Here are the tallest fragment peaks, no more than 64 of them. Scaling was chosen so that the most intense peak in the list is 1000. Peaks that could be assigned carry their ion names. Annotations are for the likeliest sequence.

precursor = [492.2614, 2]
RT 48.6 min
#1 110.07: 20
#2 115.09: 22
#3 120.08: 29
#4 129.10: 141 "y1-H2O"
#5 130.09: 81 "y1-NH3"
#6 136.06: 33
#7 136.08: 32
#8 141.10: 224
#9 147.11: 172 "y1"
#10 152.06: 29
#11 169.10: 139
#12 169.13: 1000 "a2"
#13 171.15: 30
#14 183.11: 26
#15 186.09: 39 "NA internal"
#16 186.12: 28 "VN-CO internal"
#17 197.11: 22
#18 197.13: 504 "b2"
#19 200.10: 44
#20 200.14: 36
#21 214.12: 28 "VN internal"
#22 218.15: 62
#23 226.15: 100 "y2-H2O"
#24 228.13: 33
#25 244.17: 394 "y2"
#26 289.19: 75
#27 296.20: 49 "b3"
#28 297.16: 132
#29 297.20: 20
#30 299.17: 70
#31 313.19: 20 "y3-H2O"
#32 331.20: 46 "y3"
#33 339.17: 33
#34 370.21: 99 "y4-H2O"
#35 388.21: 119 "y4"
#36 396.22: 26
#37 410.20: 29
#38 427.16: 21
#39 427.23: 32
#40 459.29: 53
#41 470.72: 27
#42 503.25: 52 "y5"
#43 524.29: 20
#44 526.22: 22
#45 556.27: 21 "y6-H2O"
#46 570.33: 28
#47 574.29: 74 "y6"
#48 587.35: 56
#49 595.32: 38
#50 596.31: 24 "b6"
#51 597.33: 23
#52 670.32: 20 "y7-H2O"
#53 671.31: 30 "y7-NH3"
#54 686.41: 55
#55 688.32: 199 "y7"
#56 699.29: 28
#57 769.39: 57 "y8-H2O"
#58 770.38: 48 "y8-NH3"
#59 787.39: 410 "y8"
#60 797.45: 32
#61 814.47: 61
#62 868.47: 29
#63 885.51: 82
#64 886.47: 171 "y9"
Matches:
  PVVNADGSPK (99%)
Mods: none | Molecular formula: C42H70N12O15 | Theoretical neutral mass: 982.5084 Da | Error: -0.1 ppm | Bonds covered: 9 of 9 | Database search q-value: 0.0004 | Protein: ABC-type sugar transporter, periplasmic component, probable sugar binding (Rmet_2229, Q1LL68) | Species: Cupriavidus metallidurans | Neutral mass: 982.508 Da | Specificity: one end was not made by the enzyme | Order taken from the database: none

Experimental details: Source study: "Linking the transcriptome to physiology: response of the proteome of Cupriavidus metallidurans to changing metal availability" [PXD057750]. The sample comes from Cupriavidus metallidurans CH34. Sample conditions: medium: Tris-buffered mineral salt medium with sodium gluconate. The protease used was trypsin. Fragment spectra were generated by HCD and measured on Orbitrap Exploris 480.